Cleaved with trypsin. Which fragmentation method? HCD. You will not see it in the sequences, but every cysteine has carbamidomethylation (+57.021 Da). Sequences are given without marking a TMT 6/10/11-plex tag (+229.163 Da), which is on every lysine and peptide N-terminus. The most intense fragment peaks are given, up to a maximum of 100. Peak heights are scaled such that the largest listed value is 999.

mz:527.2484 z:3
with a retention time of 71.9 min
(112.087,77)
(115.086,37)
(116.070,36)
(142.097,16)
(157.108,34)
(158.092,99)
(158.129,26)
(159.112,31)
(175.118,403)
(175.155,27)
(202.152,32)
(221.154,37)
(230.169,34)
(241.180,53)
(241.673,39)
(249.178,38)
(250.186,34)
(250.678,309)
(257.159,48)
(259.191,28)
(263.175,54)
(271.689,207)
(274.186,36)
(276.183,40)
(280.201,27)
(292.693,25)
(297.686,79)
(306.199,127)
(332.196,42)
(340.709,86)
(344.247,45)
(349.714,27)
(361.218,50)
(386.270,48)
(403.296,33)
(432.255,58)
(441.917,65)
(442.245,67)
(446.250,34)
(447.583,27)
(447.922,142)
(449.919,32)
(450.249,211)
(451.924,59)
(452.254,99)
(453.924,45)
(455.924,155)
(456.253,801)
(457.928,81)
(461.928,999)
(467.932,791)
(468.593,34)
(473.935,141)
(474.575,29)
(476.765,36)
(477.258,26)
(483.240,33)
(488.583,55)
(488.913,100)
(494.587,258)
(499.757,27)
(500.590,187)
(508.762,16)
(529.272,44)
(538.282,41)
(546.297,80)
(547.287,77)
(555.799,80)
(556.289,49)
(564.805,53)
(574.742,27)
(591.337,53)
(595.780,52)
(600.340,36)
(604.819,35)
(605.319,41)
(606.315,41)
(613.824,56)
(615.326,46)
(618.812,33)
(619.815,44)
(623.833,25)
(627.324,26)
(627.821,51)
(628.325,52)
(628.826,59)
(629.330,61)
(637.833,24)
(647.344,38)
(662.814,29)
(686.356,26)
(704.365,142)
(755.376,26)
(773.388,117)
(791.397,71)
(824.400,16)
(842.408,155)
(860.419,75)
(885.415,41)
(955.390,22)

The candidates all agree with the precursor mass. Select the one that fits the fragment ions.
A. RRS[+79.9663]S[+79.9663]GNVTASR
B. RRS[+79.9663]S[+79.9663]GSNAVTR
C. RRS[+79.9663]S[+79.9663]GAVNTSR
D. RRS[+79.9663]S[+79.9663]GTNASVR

Chosen: D (RRS[+79.9663]S[+79.9663]GTNASVR). The b and y ions that match come to 5 for A, 5 for B, 5 for C and 10 for D.

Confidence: good
Other contenders: RRS[+79.9663]SGT[+79.9663]NASVR (speculative)
Assigned peaks for the leading candidate:
y1	175.118
y2	274.186
y3	361.218
y4	432.255
y5	546.297
y6	647.344
y7	704.365
b1	386.270
b2²⁺	271.689
b7²⁺	574.742
y1-H2O	157.108
y1-NH3	158.092
y2-NH3	257.159
y5-NH3	529.272
y6-H2O	629.330
y7-H2O	686.356
y8-H3PO4	773.388
b2-NH3²⁺	263.175
b3-H3PO4²⁺	306.199
precursor-H3PO4³⁺	494.587
immonium R-NH3	112.087
intact tag	230.169